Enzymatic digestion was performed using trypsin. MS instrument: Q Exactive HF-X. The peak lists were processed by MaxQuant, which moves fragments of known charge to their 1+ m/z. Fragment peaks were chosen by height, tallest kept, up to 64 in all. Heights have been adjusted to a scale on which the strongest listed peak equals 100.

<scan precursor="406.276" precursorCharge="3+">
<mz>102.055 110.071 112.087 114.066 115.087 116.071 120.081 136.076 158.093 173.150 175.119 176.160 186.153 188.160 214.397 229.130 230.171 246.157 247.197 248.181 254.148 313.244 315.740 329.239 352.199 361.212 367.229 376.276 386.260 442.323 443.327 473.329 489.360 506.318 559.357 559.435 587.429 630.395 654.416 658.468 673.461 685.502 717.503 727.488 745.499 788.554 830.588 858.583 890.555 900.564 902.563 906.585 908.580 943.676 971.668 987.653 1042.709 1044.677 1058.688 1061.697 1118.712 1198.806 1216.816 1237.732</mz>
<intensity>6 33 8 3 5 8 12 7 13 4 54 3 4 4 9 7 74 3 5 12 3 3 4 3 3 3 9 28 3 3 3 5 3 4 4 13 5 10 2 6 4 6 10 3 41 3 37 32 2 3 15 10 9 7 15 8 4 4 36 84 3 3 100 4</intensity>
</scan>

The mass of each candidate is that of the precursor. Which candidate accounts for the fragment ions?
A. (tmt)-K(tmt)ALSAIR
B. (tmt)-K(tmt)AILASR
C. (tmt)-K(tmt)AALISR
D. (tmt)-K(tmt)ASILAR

Which one? D, (tmt)-K(tmt)ASILAR. The counts of b and y ions that match are 7 for A, 6 for B, 6 for C and 10 for D.

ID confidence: 98%
Peak identities: 175.119 y1, 246.157 y2, 559.357 y5, 630.395 y6, 587.429 b1, 658.468 b2, 745.499 b3, 858.583 b4, 971.668 b5, 1042.709 b6, 158.093 y1-NH3, 229.130 y2-NH3, 727.488 b3-H2O, 559.435 a1, 717.503 a3, 830.588 a4, 943.676 a5, 1216.816 prec, 112.087 R-NH3 immonium, 230.171 whole tag